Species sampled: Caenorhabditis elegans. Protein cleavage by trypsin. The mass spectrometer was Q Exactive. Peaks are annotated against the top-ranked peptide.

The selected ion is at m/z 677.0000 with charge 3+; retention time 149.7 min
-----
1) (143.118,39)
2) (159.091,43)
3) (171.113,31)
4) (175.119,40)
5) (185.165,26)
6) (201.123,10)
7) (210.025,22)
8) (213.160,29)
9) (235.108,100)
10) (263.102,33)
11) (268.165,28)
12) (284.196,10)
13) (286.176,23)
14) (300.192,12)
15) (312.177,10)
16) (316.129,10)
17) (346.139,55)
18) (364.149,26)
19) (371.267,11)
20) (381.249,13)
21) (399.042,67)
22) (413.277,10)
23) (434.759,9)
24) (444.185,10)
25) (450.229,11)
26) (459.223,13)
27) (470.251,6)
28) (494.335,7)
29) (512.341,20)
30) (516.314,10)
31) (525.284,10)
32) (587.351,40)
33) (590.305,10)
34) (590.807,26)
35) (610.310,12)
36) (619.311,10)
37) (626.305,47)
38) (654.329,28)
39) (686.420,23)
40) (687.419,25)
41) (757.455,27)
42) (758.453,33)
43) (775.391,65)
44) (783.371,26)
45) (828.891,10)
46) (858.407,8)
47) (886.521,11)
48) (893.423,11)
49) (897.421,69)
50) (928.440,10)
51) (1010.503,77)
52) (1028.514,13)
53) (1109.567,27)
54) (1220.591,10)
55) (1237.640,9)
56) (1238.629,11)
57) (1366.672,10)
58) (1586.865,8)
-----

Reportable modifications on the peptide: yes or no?
None.

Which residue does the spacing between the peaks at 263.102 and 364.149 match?
It works out to 101.047, which fits threonine (T) (residue mass 101.048).

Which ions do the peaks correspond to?
175.119 → y1
312.177 → y2
525.284 → y4
654.329 → y5
783.371 → y6
897.421 → y7
1010.503 → y8
1109.567 → y9
1237.640 → y10
619.311 → y10(2+)
1366.672 → y11
263.102 → b2
364.149 → b3
1220.591 → y10-17
610.310 → y10-18(2+)
346.139 → b3-18
459.223 → b4-18
235.108 → a2
185.165 → VL-28 internal
213.160 → VL internal
316.129 → WE internal
444.185 → WEQ internal
159.091 → imm. W

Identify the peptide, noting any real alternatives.
DFTLWEQVLNEENVHR - 0.99